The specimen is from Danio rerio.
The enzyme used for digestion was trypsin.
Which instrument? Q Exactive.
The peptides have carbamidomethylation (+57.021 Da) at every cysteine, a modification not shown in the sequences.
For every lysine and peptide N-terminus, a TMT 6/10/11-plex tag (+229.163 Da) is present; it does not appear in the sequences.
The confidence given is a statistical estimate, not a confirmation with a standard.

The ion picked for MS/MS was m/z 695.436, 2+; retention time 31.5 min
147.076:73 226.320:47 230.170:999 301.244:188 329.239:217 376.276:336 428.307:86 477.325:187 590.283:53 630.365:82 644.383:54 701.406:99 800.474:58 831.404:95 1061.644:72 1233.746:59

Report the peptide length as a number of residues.
Peptide length = 9 residues.

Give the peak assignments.
  376.276 y1
  477.325 y2
  1061.644 y8
  329.239 b1
  428.307 b2
  644.383 b4
  701.406 b5
  800.474 b6
  301.244 a1
  230.170 intact tag

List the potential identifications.
VVSEGVLTK
Reliability: 99%
Next best: none found

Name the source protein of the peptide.
Complement C3 (c3a.2, Q3MU74), residues 925 to 933; it is shared, with other genes numbering 1.

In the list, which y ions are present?
y1, y2 and y8.

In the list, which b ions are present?
b1, b2, b4, b5 and b6.